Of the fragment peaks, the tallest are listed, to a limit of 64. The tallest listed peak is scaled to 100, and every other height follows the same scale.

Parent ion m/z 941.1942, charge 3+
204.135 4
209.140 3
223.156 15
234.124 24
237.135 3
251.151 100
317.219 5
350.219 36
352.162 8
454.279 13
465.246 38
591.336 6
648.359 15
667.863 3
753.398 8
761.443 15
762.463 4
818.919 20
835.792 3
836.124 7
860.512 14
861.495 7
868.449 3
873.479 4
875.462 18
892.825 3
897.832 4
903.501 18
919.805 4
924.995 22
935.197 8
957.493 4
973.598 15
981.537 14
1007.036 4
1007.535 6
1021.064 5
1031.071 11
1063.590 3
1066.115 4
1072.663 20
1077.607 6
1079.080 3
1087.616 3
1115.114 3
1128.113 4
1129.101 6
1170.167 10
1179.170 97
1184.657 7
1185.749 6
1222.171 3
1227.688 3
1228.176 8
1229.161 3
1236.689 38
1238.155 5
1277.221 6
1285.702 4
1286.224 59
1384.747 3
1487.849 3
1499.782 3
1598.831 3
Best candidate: LHVDPENFRLLGNMIVIVLGHHLGK
Match probability: 99%
Modified residues: none; Chemical formula: C129H209N37O32S; Calculated mass: 2820.5585 Da; Intensity explained: 84%; Backbone bonds with an ion: 17 of 24; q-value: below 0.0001; Measured neutral mass: 2820.561 Da
Assigned peaks:
204.135 4 y2
209.140 3 int HV-CO
223.156 15 a2
234.124 24 ?
237.135 3 int HV
251.151 100 b2
317.219 5 y3
350.219 36 b3
352.162 8 int HVD
454.279 13 y4
465.246 38 b4
591.336 6 y5
648.359 15 y6
667.863 3 b11++
753.398 8 b13++
761.443 15 y7
762.463 4 ?
818.919 20 b14++
835.792 3 ?
836.124 7 ?
860.512 14 y8
861.495 7 ?
868.449 3 ?
873.479 4 ?
875.462 18 b15++
892.825 3 ?
897.832 4 ?
903.501 18 y24+++
919.805 4 ?
924.995 22 b16++
935.197 8 precursor-H2O+++
957.493 4 ?
973.598 15 y9
981.537 14 b17++
1007.036 4 ?
1007.535 6 ?
1021.064 5 ?
1031.071 11 b18++
1063.590 3 ?
1066.115 4 y19++
1072.663 20 y10
1077.607 6 ?
1079.080 3 ?
1087.616 3 b19++
1115.114 3 ?
1128.113 4 ?
1129.101 6 ?
1170.167 10 y21-H2O++
1179.170 97 y21++
1184.657 7 b21++
1185.749 6 y11
1222.171 3 ?
1227.688 3 y22-H2O++
1228.176 8 y22-NH3++
1229.161 3 ?
1236.689 38 y22++
1238.155 5 ?
1277.221 6 y23-H2O++
1285.702 4 ?
1286.224 59 y23++
1384.747 3 ?
1487.849 3 y14
1499.782 3 ?
1598.831 3 ?

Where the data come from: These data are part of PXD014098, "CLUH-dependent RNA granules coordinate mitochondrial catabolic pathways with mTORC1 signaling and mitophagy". Source organism: Mus musculus. Conditions of this sample: material: primary hepatocytes; genotype: liver-specific Cluh knockout. Cleaved with trypsin. The fragmentation method was HCD, and the measurements were made on Q Exactive.